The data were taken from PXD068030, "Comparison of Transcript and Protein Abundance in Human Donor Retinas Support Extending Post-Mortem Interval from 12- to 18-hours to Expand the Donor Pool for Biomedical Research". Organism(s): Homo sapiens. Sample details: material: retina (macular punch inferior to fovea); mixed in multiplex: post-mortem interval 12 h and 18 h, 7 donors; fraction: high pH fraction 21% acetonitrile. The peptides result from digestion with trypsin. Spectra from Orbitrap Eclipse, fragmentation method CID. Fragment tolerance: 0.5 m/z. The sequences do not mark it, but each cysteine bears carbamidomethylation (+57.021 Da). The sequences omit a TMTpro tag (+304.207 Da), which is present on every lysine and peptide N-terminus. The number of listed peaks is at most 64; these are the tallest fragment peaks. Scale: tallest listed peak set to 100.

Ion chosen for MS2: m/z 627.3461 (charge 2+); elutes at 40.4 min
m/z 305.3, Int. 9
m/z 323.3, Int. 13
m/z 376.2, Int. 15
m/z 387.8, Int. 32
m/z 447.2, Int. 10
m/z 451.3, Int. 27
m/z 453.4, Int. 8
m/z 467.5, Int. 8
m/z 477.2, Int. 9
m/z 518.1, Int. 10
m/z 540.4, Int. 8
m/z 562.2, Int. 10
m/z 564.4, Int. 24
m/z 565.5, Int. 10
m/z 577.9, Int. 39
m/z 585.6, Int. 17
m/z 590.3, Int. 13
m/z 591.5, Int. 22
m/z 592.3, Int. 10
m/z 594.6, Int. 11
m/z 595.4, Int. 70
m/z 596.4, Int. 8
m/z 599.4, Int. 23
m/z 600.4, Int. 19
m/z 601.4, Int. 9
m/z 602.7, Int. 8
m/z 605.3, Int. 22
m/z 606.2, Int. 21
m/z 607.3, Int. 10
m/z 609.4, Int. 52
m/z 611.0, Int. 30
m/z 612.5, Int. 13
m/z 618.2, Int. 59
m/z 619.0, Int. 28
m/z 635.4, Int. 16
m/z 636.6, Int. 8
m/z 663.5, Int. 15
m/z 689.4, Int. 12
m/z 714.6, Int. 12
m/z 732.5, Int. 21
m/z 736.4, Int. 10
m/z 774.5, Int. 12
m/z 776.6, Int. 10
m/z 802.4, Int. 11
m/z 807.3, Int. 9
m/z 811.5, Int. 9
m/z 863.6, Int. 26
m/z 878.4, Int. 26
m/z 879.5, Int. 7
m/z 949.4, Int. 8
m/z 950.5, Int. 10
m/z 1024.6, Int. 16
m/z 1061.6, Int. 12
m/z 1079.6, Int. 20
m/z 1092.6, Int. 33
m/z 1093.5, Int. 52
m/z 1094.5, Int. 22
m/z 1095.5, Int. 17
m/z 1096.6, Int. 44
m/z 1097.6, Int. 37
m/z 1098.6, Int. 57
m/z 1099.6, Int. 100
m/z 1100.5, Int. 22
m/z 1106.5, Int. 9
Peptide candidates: {"AAATLMSER": "firm, 99%"}
Modifications: only the fixed ones; Calculated mass: 1252.6770 Da; Precursor error: +0.5 ppm; Matched intensity: 20%; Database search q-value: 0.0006; Protein match: Band 3 anion transport protein (SLC4A1, P02730); Location: 284-292; Precursor neutral mass: 1252.678 Da
Ions assigned: b1 (376.2); b2 (447.2); a4 (591.5); parent-H2O 2+ (618.2); y5 (635.4); y5 isotope (636.6); b5 (732.5); y6 (736.4); y7 (807.3); b6 (863.6); y8 (878.4); y8 isotope (879.5); b7 (950.5); b8-H2O (1061.6); b8 (1079.6)